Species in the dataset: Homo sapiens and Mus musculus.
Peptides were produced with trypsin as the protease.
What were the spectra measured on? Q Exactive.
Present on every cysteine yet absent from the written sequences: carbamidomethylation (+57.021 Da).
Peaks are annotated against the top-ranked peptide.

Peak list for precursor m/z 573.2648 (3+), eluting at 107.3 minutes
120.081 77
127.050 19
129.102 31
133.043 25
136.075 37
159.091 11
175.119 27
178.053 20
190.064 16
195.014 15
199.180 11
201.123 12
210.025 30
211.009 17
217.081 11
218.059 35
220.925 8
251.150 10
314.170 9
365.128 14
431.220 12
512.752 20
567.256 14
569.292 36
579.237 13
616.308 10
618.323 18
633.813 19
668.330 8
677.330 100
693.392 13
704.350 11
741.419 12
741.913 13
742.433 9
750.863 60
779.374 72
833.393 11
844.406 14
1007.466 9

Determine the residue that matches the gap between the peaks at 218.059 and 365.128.
The match is phenylalanine (F): gap 147.069, residue mass 147.068.

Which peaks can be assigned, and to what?
* 175.119 = y1
* 431.220 = y6++
* 512.752 = y7++
* 569.292 = y8++
* 633.813 = y9++
* 677.330 = y10++
* 750.863 = y11++
* 779.374 = y12++
* 218.059 = b2
* 365.128 = b3
* 844.406 = y6-NH3
* 1007.466 = y7-NH3
* 668.330 = y10-H2O++
* 133.043 = a1
* 190.064 = a2
* 567.256 = parent-H2O+++
* 217.081 = int. SE
* 120.081 = immonium F
* 136.075 = immonium Y
* 159.091 = immonium W

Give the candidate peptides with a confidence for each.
{"CGFSELYSWQRER": "very strong, 99%"}

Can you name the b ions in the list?
b2 and b3.

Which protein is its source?
Isoleucine--tRNA ligase, mitochondrial (IARS2, Q9NSE4, Homo sapiens), residues 91 to 103; the same sequence is also encoded elsewhere (other genes: 1).

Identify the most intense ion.
The ion at m/z 677.330 is y10++, corresponding to the last 10 residues (SELYSWQRER), charge 2+.

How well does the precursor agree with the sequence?
The theoretical m/z is 573.2632, which gives an error of +2.8 ppm.